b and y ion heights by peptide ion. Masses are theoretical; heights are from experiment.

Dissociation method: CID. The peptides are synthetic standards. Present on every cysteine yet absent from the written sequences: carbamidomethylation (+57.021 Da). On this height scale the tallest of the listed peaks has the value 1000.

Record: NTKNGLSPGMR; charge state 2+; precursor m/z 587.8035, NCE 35
1) 175.119 [50] y1
2) 216.098 [40] b2
3) 258.132 [130] b5^2
4) 274.136 [30] y5^2
5) 314.674 [10] b6^2
6) 330.679 [30] y6^2
7) 344.193 [70] b3
8) 359.189 [20] y7^2
9) 363.181 [30] y3
10) 416.211 [20] y8^2
11) 435.227 [30] b9^2
12) 458.236 [170] b4
13) 460.234 [410] y4
14) 480.258 [500] y9^2
15) 500.748 [70] b10^2
16) 515.257 [60] b5
17) 530.782 [320] y10^2
18) 547.266 [480] y5
19) 628.341 [90] b6
20) 660.350 [120] y6
21) 715.373 [90] b7
22) 717.371 [540] y7
23) 812.426 [20] b8
24) 831.414 [1000] y8
25) 959.509 [140] y9
26) 1000.488 [50] b10

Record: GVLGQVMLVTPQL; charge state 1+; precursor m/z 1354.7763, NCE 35
1) 455.261 [20] b5
2) 458.261 [10] y4
3) 554.330 [50] b6
4) 670.413 [30] y6
5) 685.370 [40] b7
6) 798.454 [200] b8
7) 801.454 [60] y7
8) 897.523 [580] b9
9) 900.522 [20] y8
10) 998.570 [1000] b10
11) 1085.602 [40] y10
12) 1095.623 [30] b11
13) 1198.686 [20] y11
14) 1223.682 [90] b12

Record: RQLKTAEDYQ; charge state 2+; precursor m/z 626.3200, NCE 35
1) 285.167 [70] b2
2) 310.140 [390] y2
3) 398.251 [200] b3
4) 414.240 [110] b7^2
5) 425.167 [40] y3
6) 471.754 [310] b8^2
7) 484.240 [60] y8^2
8) 526.346 [370] b4
9) 548.269 [50] y9^2
10) 553.285 [1000] b9^2
11) 554.209 [100] y4
12) 698.431 [160] b6
13) 726.294 [120] y6
14) 827.473 [240] b7
15) 854.389 [60] y7
16) 942.500 [750] b8
17) 967.473 [20] y8
18) 1095.532 [40] y9
19) 1105.564 [470] b9

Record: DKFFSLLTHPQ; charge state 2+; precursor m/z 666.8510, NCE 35
1) 244.129 [290] y2
2) 313.153 [10] b5^2
3) 354.706 [30] y6^2
4) 381.188 [70] y3
5) 391.198 [190] b3
6) 471.756 [10] y8^2
7) 476.761 [20] b8^2
8) 482.236 [150] y4
9) 538.266 [210] b4
10) 545.290 [170] y9^2
11) 593.816 [150] b10^2
12) 595.320 [320] y5
13) 609.338 [400] y10^2
14) 625.298 [80] b5
15) 708.404 [180] y6
16) 738.382 [120] b6
17) 795.436 [500] y7
18) 851.466 [140] b7
19) 942.504 [740] y8
20) 952.514 [90] b8
21) 1089.573 [1000] y9
22) 1186.625 [70] b10